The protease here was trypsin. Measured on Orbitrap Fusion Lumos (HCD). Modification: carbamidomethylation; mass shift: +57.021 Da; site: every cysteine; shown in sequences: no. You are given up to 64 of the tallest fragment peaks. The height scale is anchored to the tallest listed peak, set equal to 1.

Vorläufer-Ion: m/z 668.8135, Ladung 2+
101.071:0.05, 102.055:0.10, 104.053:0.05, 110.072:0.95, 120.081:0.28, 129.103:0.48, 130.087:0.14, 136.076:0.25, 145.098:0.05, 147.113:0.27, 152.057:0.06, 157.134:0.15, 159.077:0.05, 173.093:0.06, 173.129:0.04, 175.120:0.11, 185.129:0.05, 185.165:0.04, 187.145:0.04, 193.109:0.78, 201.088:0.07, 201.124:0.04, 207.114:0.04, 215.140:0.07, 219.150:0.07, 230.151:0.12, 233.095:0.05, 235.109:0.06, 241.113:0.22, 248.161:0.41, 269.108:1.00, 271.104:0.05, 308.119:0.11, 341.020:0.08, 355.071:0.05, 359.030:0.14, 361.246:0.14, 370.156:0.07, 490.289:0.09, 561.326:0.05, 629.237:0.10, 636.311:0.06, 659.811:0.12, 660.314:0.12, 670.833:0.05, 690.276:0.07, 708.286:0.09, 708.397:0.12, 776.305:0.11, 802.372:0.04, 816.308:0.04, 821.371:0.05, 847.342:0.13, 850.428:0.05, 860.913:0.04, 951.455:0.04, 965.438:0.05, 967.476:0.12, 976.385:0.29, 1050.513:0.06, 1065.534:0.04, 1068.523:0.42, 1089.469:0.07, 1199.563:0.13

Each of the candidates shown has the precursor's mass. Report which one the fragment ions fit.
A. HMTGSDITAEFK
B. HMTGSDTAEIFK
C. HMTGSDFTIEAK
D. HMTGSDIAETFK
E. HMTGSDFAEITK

The answer is E, HMTGSDFAEITK. The b and y ions that match come to 8 for A, 8 for B, 10 for C, 8 for D and 16 for E.

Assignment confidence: high, 99%
Ion assignments:
Imm-E	102.055
Imm-M	104.053
Imm-H	110.072
Imm-F	120.081
y1-H2O	129.103
y1-NH3	130.087
y1	147.113
int. TG	159.077
int. AE-CO	173.093
int. IT-CO	187.145
int. AE	201.088
int. IT	215.140
y2-H2O	230.151
int. MT	233.095
a2	241.113
y2	248.161
b2	269.108
y3	361.246
b3	370.156
y4	490.289
y5	561.326
b6	629.237
p-H2O^2	659.811
p-H2O^2 isotope	660.314
y6	708.397
b7	776.305
b8	847.342
y9	967.476
b9	976.385
y10-H2O	1050.513
y10	1068.523
b10	1089.469
y11	1199.563